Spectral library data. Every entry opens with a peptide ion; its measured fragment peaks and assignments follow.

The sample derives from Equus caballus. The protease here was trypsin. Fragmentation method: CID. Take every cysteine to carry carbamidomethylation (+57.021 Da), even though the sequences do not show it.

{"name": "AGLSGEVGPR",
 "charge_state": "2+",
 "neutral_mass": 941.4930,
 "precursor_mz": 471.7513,
 "data": [[60.0555, 98], [86.0966, 999, "imm L/I"], [102.0551, 79, "imm E"], [110.0705, 158], [129.0655, 350, "b2"], [143.1170, 163], [173.1281, 397], [175.1163, 129, "y1"], [197.1272, 124], [201.0834, 213], [230.1099, 93], [242.1478, 377, "b3"], [274.1045, 92], [301.1834, 170], [329.1894, 288, "y3"], [364.2053, 109], [370.6897, 105], [372.7158, 104], [373.5097, 64], [382.0966, 78], [399.2211, 67], [407.7189, 131, "y8²⁺"], [428.2577, 122, "y4"], [441.5365, 68], [450.7342, 118], [454.7487, 100], [462.2537, 109], [462.7215, 122], [463.2471, 104, "precursor-NH3²⁺"], [463.7282, 286], [483.2173, 90], [490.2276, 109], [498.2556, 96], [515.3252, 67], [557.3013, 90, "y5"], [614.3188, 582, "b7"], [615.1763, 92], [701.3546, 574, "y7"], [744.4373, 212], [745.0190, 79]]}
Posterior probability: 99%

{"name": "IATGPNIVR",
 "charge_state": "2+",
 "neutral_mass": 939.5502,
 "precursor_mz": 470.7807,
 "data": [[69.0677, 68], [84.0440, 91], [86.0963, 838, "imm L/I"], [120.0782, 45], [122.0808, 69], [127.0858, 49], [131.1171, 60], [157.1333, 490, "a2"], [159.0766, 119, "int TG"], [175.1184, 190, "y1"], [185.1270, 999, "b2"], [186.1339, 132], [200.0983, 51], [206.0925, 65], [212.1009, 102, "int PN"], [274.1862, 82, "y2"], [286.1753, 166, "b3"], [297.1890, 59], [299.1703, 81], [299.6848, 94, "y5²⁺"], [300.1866, 195], [325.1851, 68, "b4-H2O"], [343.1984, 79, "b4"], [369.7177, 112, "y7-H2O²⁺"], [378.7188, 808, "y7²⁺"], [383.7179, 59], [405.2270, 109], [414.2394, 111, "y8²⁺"], [439.5536, 65], [449.1990, 82], [461.7751, 527, "precursor-H2O²⁺"], [462.2776, 547, "precursor-H2O²⁺ 13C"], [464.9267, 58], [465.5496, 57], [598.3649, 141, "y5"], [655.3860, 185, "y6"], [656.3833, 209], [756.4308, 734, "y7"], [827.4691, 237, "y8"], [902.5167, 44]]}
Posterior probability: 99%